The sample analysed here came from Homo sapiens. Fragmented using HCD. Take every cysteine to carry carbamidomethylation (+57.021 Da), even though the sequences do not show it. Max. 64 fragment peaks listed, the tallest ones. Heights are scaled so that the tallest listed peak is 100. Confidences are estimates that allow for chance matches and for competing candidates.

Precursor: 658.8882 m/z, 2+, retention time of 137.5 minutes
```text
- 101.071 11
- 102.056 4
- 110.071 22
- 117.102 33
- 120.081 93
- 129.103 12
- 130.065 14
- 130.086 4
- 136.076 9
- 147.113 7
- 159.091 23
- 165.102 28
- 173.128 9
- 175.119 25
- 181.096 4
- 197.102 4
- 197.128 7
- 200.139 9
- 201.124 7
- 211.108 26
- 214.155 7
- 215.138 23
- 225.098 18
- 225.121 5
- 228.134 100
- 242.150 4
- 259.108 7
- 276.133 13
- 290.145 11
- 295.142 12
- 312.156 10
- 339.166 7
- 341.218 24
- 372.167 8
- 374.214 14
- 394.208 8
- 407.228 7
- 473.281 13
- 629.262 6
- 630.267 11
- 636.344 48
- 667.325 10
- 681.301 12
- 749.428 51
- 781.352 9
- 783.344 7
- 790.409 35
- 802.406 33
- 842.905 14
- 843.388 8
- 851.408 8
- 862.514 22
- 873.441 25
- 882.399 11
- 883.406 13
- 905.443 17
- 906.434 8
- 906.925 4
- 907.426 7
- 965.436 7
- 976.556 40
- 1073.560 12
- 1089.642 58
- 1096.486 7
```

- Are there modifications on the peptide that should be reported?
  None to report.

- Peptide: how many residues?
  Residues: 11.

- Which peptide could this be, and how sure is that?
  VQLNLLYVQAR
Est. probability: 99%
Alternative assignments: none close

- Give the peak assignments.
  175.119 [y1], 374.214 [y3], 473.281 [y4], 636.344 [y5], 749.428 [y6], 862.514 [y7], 976.556 [y8], 1089.642 [y9], 228.134 [b2], 341.218 [b3], 211.108 [b2-NH3], 200.139 [a2], 101.071 [Imm-Q], 136.076 [Imm-Y]

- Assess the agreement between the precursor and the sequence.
  Calculation gives m/z 658.8879, hence an error of +0.5 ppm.

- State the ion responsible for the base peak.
  m/z 228.134: b2, the first 2 residues (VQ), charge 1+.

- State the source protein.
  Talin-1 (TLN1, Q9Y490), residues 210 to 220; the same sequence is also encoded elsewhere (other genes: 1).